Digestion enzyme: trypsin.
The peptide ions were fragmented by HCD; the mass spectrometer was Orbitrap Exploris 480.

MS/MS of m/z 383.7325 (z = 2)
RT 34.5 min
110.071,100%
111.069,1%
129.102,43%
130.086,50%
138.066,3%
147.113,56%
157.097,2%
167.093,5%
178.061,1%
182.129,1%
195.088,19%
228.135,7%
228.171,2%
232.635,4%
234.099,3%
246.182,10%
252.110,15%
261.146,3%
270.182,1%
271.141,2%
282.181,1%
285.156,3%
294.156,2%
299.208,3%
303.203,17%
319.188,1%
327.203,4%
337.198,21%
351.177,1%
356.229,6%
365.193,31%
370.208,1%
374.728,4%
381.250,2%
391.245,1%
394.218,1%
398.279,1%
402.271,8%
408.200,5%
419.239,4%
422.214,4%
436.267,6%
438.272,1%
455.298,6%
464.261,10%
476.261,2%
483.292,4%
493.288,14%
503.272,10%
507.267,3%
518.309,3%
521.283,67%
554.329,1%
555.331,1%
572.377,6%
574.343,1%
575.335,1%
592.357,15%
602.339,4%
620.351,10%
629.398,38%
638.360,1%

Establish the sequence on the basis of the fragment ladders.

In neutral form, the 2+ precursor at m/z 383.7325 has a mass of 765.450 Da.

Series: y; read from: C-terminus; start: water plus a proton (19.018):
y1 147.113: +128.095 = K
y2 246.182: +99.069 = V
y3 303.203: +57.021 = G
y4 402.271: +99.068 = V
y6 572.377: +170.106 = a mass that would fit A + V, or G + L/I
y7 629.398: +57.021 = G
From the final y ion to the whole peptide (MH+): 137.06 = H

b ions, from the N-terminus, starting at a proton (1.007):
b2 195.088: +194.081 = a mass that would fit G + H
b3 252.110: +57.022 = G
b4 365.193: +113.083 = L/I
b5 464.261: +99.068 = V
b6 521.283: +57.022 = G
b7 620.351: +99.068 = V
Spacing between the final b ion and MH+ minus water: 128.10 = K

The match is the peptide HGGIVGVK. Its calculated mass is 765.450 Da. Telling L from I takes more than these masses.

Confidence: near certain
Ions assigned:
147.113 y1
246.182 y2
303.203 y3
402.271 y4
572.377 y6
629.398 y7
195.088 b2
252.110 b3
365.193 b4
464.261 b5
232.635 b5^2
521.283 b6
261.146 b6^2
620.351 b7
129.102 y1-H2O
130.086 y1-NH3
228.171 y2-H2O
234.099 b3-H2O
503.272 b6-H2O
602.339 b7-H2O
167.093 a2
337.198 a4
436.267 a5
493.288 a6
592.357 a7
374.728 prec-H2O^2
157.097 internal VG
228.135 internal GGI
270.182 internal GIV
327.203 internal GGIV
110.071 imm H